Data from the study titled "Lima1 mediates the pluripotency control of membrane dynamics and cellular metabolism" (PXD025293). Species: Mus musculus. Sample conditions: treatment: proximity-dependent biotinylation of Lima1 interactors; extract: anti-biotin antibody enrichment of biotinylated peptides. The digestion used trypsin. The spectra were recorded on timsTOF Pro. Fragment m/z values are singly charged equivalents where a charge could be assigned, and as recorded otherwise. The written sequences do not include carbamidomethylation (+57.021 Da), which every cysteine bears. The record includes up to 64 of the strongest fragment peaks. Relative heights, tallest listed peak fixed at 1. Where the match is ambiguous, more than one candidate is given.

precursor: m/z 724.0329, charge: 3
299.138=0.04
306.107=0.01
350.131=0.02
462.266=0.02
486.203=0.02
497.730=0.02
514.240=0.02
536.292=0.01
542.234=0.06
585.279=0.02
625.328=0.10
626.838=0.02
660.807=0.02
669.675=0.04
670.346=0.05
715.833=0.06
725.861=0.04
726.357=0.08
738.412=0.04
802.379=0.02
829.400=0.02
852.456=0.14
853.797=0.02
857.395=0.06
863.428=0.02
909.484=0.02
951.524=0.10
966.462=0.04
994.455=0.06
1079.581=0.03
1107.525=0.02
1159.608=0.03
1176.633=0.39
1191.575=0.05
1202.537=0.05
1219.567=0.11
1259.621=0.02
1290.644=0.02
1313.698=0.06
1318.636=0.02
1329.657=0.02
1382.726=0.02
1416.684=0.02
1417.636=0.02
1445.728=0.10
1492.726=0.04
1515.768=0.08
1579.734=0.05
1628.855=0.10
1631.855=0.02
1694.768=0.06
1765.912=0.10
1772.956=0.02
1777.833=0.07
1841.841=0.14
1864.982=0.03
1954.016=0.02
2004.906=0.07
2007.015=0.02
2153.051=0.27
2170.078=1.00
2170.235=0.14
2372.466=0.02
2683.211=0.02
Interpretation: W(diox)SVHIAMHPQVNIYSVTR 0.85; alternatively something else 0.15
Elemental formula: C97H148N28O27S
Theoretical neutral mass: 2169.0789 Da
Precursor mass error: -1.0 ppm
Intensity explained: 66%
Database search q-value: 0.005
Protein's organism: Mus musculus
Order not fixed by the main ion series: W1-S2, S15-R18
Identified fragments: 306.107 b2; 462.266 y4; 497.730 b8^2; 514.240 a4; 542.234 b4; 625.328 y5; 726.357 b6; 738.412 y6; 829.400 a7; 852.456 y7; 857.395 b7; 951.524 y8; 966.462 a8; 994.455 b8; 1079.581 y9; 1159.608 y10-NH3; 1176.633 y10; 1191.575 a10; 1202.537 b10-NH3; 1219.567 b10; 1290.644 a11; 1313.698 y11; 1318.636 b11; 1515.768 y13; 1628.855 y14; 1765.912 y15; 1777.833 b15-H2O; 1864.982 y16; 2170.078 prec